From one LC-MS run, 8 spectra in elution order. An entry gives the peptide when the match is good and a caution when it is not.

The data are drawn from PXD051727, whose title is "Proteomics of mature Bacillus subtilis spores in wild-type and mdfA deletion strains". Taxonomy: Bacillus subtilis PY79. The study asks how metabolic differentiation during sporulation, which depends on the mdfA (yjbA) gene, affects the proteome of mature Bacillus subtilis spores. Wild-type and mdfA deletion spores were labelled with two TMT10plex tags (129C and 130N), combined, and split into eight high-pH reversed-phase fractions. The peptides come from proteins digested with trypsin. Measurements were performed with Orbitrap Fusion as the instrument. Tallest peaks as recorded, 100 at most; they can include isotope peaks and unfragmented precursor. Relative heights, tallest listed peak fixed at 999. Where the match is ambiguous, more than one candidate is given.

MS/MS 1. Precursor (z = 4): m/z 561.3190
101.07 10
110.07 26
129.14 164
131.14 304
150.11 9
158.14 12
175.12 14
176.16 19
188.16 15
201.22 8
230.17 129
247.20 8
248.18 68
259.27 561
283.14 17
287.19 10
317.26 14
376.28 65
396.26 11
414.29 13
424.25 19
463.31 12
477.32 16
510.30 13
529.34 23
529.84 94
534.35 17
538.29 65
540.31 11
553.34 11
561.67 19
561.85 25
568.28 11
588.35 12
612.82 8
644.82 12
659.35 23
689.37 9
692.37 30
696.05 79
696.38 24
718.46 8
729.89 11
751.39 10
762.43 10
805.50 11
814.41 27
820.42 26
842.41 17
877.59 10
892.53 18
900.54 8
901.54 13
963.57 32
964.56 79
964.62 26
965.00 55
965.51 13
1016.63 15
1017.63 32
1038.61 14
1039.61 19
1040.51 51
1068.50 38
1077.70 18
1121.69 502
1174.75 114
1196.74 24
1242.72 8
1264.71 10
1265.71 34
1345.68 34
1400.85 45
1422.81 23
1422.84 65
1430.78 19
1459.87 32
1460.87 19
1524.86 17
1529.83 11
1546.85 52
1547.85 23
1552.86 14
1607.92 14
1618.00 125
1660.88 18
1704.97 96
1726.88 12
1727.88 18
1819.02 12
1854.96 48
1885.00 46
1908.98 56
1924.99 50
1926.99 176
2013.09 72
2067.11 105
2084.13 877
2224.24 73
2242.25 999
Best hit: (tmt)-GHNPGQPEPLSGSK(tmt)K(tmt) with a sodium ion in place of a proton (+21.982 Da); the site is not settled (40%); else none of these (60%)
Neutral mass: 2241.247 Da
Peaks accounted for: immonium Q at 101.07, immonium H at 110.07, tag reporter at 129.14, tag reporter at 131.14, tag ion at 230.17, b1 at 287.19, y1 at 376.28, a2 at 396.26, b2 at 424.25, a3 at 510.30, b3 at 538.29, b5 at 692.37, b6 at 820.42, y4 at 877.59, y5 at 964.62, a8 at 1040.51, b8 at 1068.50, y6 at 1077.70, y7 at 1174.75, y9 at 1422.84, y11 at 1607.92, y12 at 1704.97, y13 at 1819.02, precursor at 2242.25

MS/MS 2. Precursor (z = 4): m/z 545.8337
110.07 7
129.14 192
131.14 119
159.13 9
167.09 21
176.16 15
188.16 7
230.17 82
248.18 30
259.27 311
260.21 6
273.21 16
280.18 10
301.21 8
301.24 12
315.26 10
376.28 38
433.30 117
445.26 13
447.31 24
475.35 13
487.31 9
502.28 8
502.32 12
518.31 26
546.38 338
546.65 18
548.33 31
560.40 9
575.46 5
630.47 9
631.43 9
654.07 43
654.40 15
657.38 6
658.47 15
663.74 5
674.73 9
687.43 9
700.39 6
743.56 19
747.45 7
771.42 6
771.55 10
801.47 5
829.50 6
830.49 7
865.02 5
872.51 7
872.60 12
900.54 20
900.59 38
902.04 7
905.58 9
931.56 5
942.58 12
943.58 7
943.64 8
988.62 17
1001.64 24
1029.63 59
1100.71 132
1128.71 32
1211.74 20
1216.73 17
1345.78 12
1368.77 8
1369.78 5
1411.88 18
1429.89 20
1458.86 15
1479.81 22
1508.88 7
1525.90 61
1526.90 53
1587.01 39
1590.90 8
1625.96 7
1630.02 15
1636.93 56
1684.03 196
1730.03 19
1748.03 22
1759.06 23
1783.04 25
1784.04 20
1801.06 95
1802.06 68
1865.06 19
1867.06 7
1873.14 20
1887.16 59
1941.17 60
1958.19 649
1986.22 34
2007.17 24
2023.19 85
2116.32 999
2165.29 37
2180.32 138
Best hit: (tmt)-AK(tmt)LEEVM(ox)K(tmt)N(deam)GK(tmt) (90%)
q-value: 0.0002; Neutral mass: 2179.306 Da
Peaks accounted for: tag reporter at 129.14, tag reporter at 131.14, tag ion at 230.17, a1 at 273.21, b1 at 301.21, y1 at 376.28, y2 at 433.30, y3 at 548.33, a2 at 630.47, b2 at 658.47, a3 at 743.56, b3 at 771.55, a4 at 872.60, b4 at 900.59, y4 at 905.58, y10-H2O++ at 931.56, y5-CH4SO at 988.62, a5 at 1001.64, b5 at 1029.63, a6 at 1100.71, b6 at 1128.71, b7-CH4SO at 1211.74, y7-CH4SO at 1216.73, y8-CH4SO at 1345.78, y9-CH4SO at 1458.86, b9-CH4SO at 1684.03, b9-H2O at 1730.03, b9 at 1748.03, precursor at 2180.32

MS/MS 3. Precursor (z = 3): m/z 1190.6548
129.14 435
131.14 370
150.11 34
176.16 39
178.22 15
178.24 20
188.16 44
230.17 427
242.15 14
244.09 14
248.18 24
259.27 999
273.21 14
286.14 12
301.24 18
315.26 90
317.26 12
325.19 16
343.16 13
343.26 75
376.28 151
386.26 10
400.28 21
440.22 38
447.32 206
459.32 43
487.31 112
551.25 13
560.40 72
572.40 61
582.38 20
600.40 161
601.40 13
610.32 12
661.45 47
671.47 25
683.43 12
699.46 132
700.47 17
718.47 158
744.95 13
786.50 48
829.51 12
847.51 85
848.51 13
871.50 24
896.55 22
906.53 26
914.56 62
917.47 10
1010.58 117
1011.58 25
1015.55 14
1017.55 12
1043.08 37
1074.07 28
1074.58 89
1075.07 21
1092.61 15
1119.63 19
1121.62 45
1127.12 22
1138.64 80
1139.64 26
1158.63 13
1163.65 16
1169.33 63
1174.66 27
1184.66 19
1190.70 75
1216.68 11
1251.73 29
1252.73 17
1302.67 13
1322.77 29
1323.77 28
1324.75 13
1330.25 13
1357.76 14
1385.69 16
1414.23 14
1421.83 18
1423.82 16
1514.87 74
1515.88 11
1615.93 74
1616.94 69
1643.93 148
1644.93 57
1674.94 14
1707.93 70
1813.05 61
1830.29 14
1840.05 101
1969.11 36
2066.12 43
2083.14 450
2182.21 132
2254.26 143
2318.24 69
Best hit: (tmt)-IGSLVSQC(cam)M(ox)K(tmt)EPVQDVAIQYEGTIAK(tmt) at M+2 (98%)
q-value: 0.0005; Neutral mass: 3568.943 Da (M+2 peak)
Peaks accounted for: tag reporter at 129.14, tag reporter at 131.14, tag ion at 230.17, int(DVA) at 286.14, a1 at 315.26, int(PVQ) at 325.19, int(VQD) at 343.16, b1 at 343.26, y1 at 376.28, b2 at 400.28, int(PVQD) at 440.22, y2 at 447.32, a3 at 459.32, b3 at 487.31, y3 at 560.40, a4 at 572.40, b4-H2O at 582.38, b4 at 600.40, b4 M+1 at 601.40, int(PVQDVA) at 610.32, y4 at 661.45, a5 at 671.47, int(K(tmt)EPV) at 683.43, b5 at 699.46, b5 M+1 at 700.47, y5 at 718.47, b6 at 786.50, y6-H2O at 829.51, y6 at 847.51, y6 M+1 at 848.51, b7-H2O at 896.55, b7 at 914.56, y7 at 1010.58, y7 M+1 at 1011.58, b15++ at 1074.07, b8 at 1074.58, y8-NH3 at 1121.62, y8 at 1138.64, y8 M+1 at 1139.64, y9 at 1251.73, y9 M+1 at 1252.73, y10 at 1322.77, y10 M+1 at 1323.77, y11 at 1421.83, b11-CH4SO at 1643.93, b11-CH4SO M+1 at 1644.93, b11 at 1707.93, b13-CH4SO at 1840.05, b15-CH4SO at 2083.14, b16-CH4SO at 2182.21

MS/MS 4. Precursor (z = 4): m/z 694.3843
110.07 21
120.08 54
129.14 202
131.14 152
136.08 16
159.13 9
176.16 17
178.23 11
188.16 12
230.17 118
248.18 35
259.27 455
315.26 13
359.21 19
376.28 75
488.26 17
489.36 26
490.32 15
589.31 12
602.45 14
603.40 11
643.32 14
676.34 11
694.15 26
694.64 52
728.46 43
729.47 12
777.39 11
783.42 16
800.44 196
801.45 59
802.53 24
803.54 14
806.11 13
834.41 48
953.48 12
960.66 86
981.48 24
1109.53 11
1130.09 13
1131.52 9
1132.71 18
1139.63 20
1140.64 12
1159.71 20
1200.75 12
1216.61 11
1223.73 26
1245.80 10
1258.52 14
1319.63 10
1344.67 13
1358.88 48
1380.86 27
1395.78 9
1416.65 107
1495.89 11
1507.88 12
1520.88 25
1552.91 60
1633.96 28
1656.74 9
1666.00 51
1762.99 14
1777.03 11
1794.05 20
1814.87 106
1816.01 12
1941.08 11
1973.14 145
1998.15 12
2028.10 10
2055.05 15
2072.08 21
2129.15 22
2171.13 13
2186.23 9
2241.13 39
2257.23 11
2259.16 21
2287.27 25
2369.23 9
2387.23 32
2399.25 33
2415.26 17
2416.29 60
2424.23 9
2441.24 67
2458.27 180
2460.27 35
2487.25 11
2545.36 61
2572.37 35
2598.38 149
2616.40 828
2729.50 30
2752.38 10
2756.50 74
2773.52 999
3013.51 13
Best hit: (tmt)-EETSTGFQLGDLIGDK(tmt)LNK(tmt) with a sodium ion in place of a proton (+21.982 Da); the site is not settled (90%)
Neutral mass: 2773.508 Da
Peaks accounted for: immonium F at 120.08, tag reporter at 129.14, tag reporter at 131.14, tag ion at 230.17, b1 at 359.21, y1 at 376.28, b2 at 488.26, y2 at 490.32, b3 at 589.31, y3 at 603.40, b4 at 676.34, b5 at 777.39, y18+++ at 806.11, b6 at 834.41, a7 at 953.48, y4 at 960.66, b7 at 981.48, b8 at 1109.53, y6 at 1132.71, y7 at 1245.80, y8 at 1358.88, b11 at 1416.65, y9 at 1495.89, y10 at 1552.91, y11 at 1666.00, y12-NH3 at 1777.03, y12 at 1794.05, b15 at 1814.87, y14 at 1998.15, y16 at 2186.23, y17 at 2287.27, b18 at 2399.25

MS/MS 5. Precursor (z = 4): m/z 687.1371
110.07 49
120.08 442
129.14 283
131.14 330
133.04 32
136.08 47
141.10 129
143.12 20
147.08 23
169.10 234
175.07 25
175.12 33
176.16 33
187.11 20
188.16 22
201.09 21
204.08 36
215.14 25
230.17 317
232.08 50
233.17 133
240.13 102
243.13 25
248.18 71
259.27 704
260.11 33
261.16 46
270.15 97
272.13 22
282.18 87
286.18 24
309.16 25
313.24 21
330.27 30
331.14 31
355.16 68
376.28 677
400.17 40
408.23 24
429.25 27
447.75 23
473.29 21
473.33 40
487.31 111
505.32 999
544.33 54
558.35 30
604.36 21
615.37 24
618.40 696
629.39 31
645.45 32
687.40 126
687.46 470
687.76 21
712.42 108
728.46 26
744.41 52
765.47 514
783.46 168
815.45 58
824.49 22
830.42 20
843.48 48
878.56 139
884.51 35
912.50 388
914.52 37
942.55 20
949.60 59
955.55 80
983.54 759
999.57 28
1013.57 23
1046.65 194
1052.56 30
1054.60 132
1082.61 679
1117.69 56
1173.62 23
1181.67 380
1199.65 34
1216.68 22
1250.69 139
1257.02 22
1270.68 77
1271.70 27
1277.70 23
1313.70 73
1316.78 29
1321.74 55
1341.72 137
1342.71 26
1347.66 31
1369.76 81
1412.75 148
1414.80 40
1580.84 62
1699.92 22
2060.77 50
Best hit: SSIPAADK(tmt)AEAVVC(cam)APALFLEK(tmt) (99%)
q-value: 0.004; Neutral mass: 2744.519 Da
Peaks accounted for: immonium F at 120.08, tag reporter at 129.14, tag reporter at 131.14, immonium C(cam) at 133.04, a2 at 147.08, b2 at 175.07, tag ion at 230.17, int(PAA) at 240.13, b3-H2O at 270.15, int(AEA) at 272.13, int(IPA) at 282.18, int(VC(cam)A) at 331.14, int(PAAD) at 355.16, y1 at 376.28, int(C(cam)APA) at 400.17, int(PALF) at 429.25, y2-H2O at 487.31, y2 at 505.32, int(ADK(tmt)) at 544.33, int(K(tmt)AE) at 558.35, int(AADK(tmt)) at 615.37, y3 at 618.40, int(K(tmt)AEA) at 629.39, int(PAADK(tmt)) at 712.42, y4 at 765.47, int(PAADK(tmt)A) at 783.46, y5 at 878.56, y6 at 949.60, b8 at 999.57, y7 at 1046.65, y8 at 1117.69, b10 at 1199.65, b11 at 1270.68, b12 at 1369.76

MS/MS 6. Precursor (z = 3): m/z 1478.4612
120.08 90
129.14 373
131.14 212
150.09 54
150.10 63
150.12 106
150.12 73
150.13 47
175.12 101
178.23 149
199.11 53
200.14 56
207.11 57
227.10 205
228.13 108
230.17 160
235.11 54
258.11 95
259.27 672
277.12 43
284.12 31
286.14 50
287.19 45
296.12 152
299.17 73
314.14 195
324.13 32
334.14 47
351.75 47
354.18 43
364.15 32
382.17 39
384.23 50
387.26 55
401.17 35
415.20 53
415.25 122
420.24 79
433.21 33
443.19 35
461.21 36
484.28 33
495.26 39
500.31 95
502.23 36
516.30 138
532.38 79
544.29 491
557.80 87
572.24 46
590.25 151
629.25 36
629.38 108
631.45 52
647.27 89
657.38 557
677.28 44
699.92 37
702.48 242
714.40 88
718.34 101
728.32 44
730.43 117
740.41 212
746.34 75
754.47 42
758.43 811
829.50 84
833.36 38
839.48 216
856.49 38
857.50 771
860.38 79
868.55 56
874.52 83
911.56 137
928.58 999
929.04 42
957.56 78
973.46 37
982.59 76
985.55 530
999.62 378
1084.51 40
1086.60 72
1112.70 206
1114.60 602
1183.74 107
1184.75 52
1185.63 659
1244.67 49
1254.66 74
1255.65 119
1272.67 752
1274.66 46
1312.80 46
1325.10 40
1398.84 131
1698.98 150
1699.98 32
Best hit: (tmt)-GQELTVQEASPESFEGVNIALFSAGGSVSQALAPEAVK(tmt)R at M+1 (95%)
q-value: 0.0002; Neutral mass: 4432.362 Da (M+1 peak)
Peaks accounted for: immonium F at 120.08, tag reporter at 129.14, tag reporter at 131.14, y1 at 175.12, int(PE-CO) at 199.11, int(VQ-CO) at 200.14, int(SF-CO) at 207.11, int(PE) at 227.10, int(VQ) at 228.13, tag ion at 230.17, int(SF) at 235.11, int(QE) at 258.11, int(FE) at 277.12, int(EGV) at 286.14, b1 at 287.19, int(SPE-H2O) at 296.12, int(NIA) at 299.17, int(SPE) at 314.14, int(FEG) at 334.14, y4++ at 351.75, int(ESF) at 364.15, int(GVNI) at 384.23, a2 at 387.26, int(SPES) at 401.17, b2 at 415.25, int(FEGV) at 433.21, int(PESF) at 461.21, y7++ at 500.31, a3 at 516.30, y2 at 532.38, b3 at 544.29, int(PESFE) at 590.25, a4 at 629.38, y3 at 631.45, int(PESFEG) at 647.27, b4 at 657.38, y11++ at 699.92, y4 at 702.48, a5 at 730.43, b5-H2O at 740.41, int(PEAVK(tmt)) at 754.47, b5 at 758.43, a6 at 829.50, b6-H2O at 839.48, b6 at 857.50, y6-NH3 at 911.56, y6 at 928.58, a7 at 957.56, y7-NH3 at 982.59, b7 at 985.55, y7 at 999.62, a8 at 1086.60, y8 at 1112.70, b8 at 1114.60, y9 at 1183.74, y9 M+1 at 1184.75, b9 at 1185.63, a10 at 1244.67, b10-H2O at 1254.66, b10 at 1272.67, y11 at 1398.84, y15 at 1698.98, y15 M+1 at 1699.98

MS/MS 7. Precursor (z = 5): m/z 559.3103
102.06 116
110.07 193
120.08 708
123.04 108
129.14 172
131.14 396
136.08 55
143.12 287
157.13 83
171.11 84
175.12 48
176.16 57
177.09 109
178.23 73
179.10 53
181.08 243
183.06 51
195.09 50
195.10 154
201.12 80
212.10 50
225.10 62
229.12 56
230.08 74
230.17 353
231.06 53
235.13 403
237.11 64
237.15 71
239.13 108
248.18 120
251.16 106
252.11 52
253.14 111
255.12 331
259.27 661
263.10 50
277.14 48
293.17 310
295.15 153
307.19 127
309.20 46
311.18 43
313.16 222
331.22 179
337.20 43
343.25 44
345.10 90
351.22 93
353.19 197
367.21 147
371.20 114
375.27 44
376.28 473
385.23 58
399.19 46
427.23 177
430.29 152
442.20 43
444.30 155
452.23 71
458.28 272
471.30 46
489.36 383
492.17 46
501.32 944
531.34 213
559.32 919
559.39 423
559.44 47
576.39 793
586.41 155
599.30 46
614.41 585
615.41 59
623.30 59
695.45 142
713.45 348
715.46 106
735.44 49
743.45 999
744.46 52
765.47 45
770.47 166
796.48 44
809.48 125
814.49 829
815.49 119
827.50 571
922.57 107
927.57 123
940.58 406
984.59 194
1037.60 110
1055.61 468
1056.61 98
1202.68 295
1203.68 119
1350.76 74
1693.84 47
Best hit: (tmt)-TLGIEAIGIDDNFFDLGGHSLK(tmt) at M+2 (99%)
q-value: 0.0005; Neutral mass: 2791.515 Da (M+2 peak)
Peaks accounted for: immonium E at 102.06, immonium H at 110.07, immonium F at 120.08, tag reporter at 129.14, tag reporter at 131.14, int(LG-CO) at 143.12, int(LG) at 171.11, int(GH) at 195.09, int(SL) at 201.12, int(HS) at 225.10, int(ID) at 229.12, int(DN) at 230.08, tag ion at 230.17, int(DD) at 231.06, int(GGH) at 252.11, int(FD) at 263.10, b1 at 331.22, int(DDN) at 345.10, y1 at 376.28, b2 at 444.30, y2 at 489.36, int(DDNF) at 492.17, b3 at 501.32, y3 at 576.39, a4 at 586.41, b4 at 614.41, b4 M+1 at 615.41, y4-H2O at 695.45, y4 at 713.45, a5 at 715.46, b5 at 743.45, b5 M+1 at 744.46, y5 at 770.47, b6-H2O at 796.48, y6-H2O at 809.48, b6 at 814.49, b6 M+1 at 815.49, y6 at 827.50, y7-H2O at 922.57, b7 at 927.57, y7 at 940.58, b8 at 984.59, y8-H2O at 1037.60, y8 at 1055.61, y8 M+1 at 1056.61, y9 at 1202.68, y9 M+1 at 1203.68, y13 at 1693.84

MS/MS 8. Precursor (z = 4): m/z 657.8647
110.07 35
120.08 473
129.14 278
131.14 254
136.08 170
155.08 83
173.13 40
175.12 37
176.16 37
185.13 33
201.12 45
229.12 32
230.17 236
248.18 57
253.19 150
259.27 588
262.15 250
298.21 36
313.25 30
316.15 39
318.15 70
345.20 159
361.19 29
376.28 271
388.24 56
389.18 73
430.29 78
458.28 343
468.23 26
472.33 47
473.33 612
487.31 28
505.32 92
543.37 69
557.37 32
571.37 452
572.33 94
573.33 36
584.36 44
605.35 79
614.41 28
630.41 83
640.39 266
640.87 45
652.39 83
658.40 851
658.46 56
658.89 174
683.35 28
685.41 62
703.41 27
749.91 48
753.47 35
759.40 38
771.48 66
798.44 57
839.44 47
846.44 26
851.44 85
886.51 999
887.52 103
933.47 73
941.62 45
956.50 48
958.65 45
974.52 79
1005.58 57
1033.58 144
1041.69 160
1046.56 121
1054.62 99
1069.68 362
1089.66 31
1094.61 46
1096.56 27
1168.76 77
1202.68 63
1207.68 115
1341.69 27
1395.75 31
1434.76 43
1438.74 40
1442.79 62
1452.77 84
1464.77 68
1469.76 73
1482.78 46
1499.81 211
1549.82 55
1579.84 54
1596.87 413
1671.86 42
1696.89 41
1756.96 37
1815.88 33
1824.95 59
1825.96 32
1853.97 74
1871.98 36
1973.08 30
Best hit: (tmt)-DLISLDFPGYAIGGLSVGEPK(tmt) with a sodium ion in place of a proton (+21.982 Da) (unlocalised) (90%)
Neutral mass: 2627.430 Da
Peaks accounted for: immonium F at 120.08, tag reporter at 129.14, tag reporter at 131.14, immonium Y at 136.08, int(PG) at 155.08, int(IS-CO) at 173.13, int(AI) at 185.13, int(IS) at 201.12, int(LD) at 229.12, tag ion at 230.17, int(SLD) at 316.15, int(PGY) at 318.15, b1 at 345.20, y1 at 376.28, int(PGYA) at 389.18, a2 at 430.29, b2 at 458.28, y2 at 473.33, a3 at 543.37, b3 at 571.37, b4-H2O at 640.39, y13++ at 749.91, b5-H2O at 753.47, b5 at 771.48, y14++ at 798.44, b6 at 886.51, b6 M+1 at 887.52, a7 at 1005.58, b7 at 1033.58, y9 at 1094.61, y10 at 1207.68